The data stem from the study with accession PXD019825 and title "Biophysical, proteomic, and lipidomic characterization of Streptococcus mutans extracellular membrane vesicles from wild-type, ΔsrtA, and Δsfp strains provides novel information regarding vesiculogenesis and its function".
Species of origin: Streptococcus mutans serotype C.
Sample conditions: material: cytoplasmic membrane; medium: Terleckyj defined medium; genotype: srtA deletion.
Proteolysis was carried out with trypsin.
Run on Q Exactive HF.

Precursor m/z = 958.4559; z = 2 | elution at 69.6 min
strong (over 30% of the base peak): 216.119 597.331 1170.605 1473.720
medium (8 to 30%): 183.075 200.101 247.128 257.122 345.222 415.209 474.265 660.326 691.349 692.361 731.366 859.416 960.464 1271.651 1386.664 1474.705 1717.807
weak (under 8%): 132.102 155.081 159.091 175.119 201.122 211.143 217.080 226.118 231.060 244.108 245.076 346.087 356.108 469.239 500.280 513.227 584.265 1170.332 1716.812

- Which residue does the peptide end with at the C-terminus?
  That is arginine (R).

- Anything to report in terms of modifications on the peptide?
  None.

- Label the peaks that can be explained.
  175.119 y1 +R; 345.222 y3 +GI; 474.265 y4 +E; 660.326 y6 +GE; 731.366 y7 +A; 859.416 y8 +Q; 960.464 y9 +T; 1170.605 y11 +PL; 1271.651 y12 +T; 1386.664 y13 +D; 1473.720 y14 +S; 1716.812 y16 +GW; 200.101 b2 +AQ; 257.122 b3 +G; 183.075 b2-NH3; 211.143 int(PL); 217.080 int(DT); 244.108 int(GW); 159.091 Imm-W; 1717.807 y16 iso1

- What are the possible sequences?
    AQGWSDTPLTQAGEEGIR [0.90]

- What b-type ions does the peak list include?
  b2 and b3.